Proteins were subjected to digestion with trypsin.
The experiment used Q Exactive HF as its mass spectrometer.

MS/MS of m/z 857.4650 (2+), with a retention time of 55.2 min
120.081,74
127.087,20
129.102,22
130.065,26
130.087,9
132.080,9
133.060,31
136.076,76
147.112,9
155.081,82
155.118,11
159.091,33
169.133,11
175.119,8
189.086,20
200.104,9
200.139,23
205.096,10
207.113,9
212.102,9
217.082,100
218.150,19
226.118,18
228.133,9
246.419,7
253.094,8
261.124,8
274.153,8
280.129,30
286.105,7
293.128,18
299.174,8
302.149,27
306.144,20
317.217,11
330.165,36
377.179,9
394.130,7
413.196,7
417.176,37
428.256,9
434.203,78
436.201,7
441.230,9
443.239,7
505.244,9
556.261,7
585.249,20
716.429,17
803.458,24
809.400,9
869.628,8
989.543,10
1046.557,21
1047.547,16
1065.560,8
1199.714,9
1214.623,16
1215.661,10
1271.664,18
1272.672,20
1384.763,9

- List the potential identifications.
  1. SEIIGPAGWSGTIQVAK [0.99]

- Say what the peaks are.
  y1 147.112
y2 218.150
y3 317.217
y7 716.429
y8 803.458
y9 989.543
y10 1046.557
y13 1271.664
y14 1384.763
b2 217.082
b3 330.165
y1-H2O 129.102
y1-NH3 130.087
y2-H2O 200.139
y4-NH3 428.256
a2 189.086
internal GPA 226.118
imm W 159.091
y13 13C 1272.672

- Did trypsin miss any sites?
  No missed sites.

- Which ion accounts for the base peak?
  m/z 217.082 is assigned as b2, that is, the first 2 residues (SE), charge 1+.

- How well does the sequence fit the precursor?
  The expected m/z is 857.4621, making the error +3.3 ppm.